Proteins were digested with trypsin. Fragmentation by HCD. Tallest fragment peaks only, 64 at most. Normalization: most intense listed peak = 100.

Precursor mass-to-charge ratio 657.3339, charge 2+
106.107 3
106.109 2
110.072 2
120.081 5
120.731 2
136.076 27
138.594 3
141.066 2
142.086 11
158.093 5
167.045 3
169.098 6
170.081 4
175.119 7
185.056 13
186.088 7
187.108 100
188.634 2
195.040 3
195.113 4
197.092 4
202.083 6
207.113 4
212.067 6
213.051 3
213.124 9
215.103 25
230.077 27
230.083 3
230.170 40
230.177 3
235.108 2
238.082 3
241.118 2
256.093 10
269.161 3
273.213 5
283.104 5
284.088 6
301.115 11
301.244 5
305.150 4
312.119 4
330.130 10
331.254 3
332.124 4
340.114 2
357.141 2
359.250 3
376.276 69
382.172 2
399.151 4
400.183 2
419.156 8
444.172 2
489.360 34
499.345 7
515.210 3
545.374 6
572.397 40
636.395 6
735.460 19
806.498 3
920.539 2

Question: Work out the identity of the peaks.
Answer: 187.108 is a2 | 376.276 is y1 | 230.170 is tag ion | 572.397 is y3-CH4SO | 489.360 is y2 | 136.076 is immonium Y | 230.077 is internal-DN | 215.103 is b2 | 735.460 is y4-CH4SO | 301.115 is internal-DNA | 330.130 is b3 | 186.088 is internal-NA | 636.395 is y3 | 202.083 is internal-DN-CO | 158.093 is internal-NA-CO | 312.119 is b3-H2O | 207.113 is internal-AY-CO | 197.092 is b2-H2O | 806.498 is y5-CH4SO | 359.250 is y1-NH3 | 515.210 is b5 | 400.183 is internal-VDNA | 235.108 is internal-AY | 920.539 is y6-CH4SO | 444.172 is b4

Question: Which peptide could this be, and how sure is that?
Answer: DVDNAYM(ox)IK(tmt)
Est. probability: 99%

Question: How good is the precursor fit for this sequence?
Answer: The calculated value is m/z 657.3341, and the resulting error is -0.3 ppm.